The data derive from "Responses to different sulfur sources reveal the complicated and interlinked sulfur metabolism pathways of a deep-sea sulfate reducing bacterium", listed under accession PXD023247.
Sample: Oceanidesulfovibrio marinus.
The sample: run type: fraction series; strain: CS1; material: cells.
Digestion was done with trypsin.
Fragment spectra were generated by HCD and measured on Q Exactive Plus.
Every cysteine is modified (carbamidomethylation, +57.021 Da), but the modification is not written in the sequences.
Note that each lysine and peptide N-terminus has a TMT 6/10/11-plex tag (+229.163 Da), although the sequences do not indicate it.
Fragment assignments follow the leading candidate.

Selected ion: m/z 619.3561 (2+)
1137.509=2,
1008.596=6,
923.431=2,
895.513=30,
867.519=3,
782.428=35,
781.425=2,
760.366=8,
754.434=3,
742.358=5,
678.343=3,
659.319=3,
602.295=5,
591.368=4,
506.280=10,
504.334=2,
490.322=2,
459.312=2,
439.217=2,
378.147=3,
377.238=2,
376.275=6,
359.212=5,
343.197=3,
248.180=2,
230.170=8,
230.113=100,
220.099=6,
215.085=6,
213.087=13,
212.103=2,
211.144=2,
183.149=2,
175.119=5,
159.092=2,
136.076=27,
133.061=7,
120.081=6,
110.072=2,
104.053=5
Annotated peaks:
y1 +N	133.061
y2 +P	230.113
y3 +L	343.197
b1 +E	359.212
b2 +F	506.280
b4 +IY	782.428
b5 +L	895.513
b6 +L	1008.596
y2-H2O	212.103
y2-NH3	213.087
a3	591.368
a4	754.434
a5	867.519
LP-CO internal	183.149
LP internal	211.144
F immonium	120.081
Y immonium	136.076
intact tag	230.170
Assignment: EFIYLLPN
Certainty: firm, 99%
Calculated monoisotopic mass: 1236.6957 Da; Intensity explained: 78%; Bond coverage: 6 of 7; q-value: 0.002; Termini: one end was not made by the enzyme